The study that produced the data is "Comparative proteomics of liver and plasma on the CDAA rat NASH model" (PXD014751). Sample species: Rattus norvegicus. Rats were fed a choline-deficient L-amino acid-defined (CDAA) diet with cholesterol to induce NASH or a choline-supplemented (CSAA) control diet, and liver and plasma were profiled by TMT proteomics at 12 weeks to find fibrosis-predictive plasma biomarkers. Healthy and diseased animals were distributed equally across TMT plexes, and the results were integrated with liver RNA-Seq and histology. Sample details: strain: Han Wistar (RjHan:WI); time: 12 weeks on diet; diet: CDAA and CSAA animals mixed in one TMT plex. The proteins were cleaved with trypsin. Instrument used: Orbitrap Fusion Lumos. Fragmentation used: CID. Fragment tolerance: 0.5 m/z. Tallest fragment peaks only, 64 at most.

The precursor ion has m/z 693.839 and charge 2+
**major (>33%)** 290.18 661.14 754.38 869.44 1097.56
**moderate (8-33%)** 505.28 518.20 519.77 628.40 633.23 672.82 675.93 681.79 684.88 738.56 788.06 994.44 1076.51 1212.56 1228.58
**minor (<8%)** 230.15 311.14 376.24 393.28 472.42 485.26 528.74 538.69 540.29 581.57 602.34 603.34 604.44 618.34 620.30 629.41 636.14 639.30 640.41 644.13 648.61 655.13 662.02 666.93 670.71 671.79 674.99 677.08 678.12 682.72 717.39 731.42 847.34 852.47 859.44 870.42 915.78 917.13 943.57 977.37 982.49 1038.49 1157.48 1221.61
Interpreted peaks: {"290.18": "y2+", "393.28": "b1+", "518.20": "y4+", "540.29": "b2+", "633.23": "y5+", "639.30": "b3+", "640.41": "b3+ 13C", "684.88": "p-H2O++", "754.38": "b4+", "847.34": "y7+", "869.44": "b5+", "870.42": "b5+ 13C", "977.37": "y8-NH3+", "982.49": "b6+", "994.44": "y8+", "1097.56": "b7+", "1212.56": "b8+"}
Assignment: (tmt)-YFVDDIDDR
Confidence in the match: 99%
Mods: a TMT 6/10/11-plex tag on the N-terminus; Calculated mass: 1385.6666 Da; Intensity explained: 54%; Bond coverage: 8 of 8; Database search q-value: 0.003; Protein match: Prolow-density lipoprotein receptor-related protein 1 (Lrp1, G3V928); Precursor neutral mass: 1385.663 Da; Peptide ends: one end was not made by the enzyme; Residues whose order the peaks leave open: none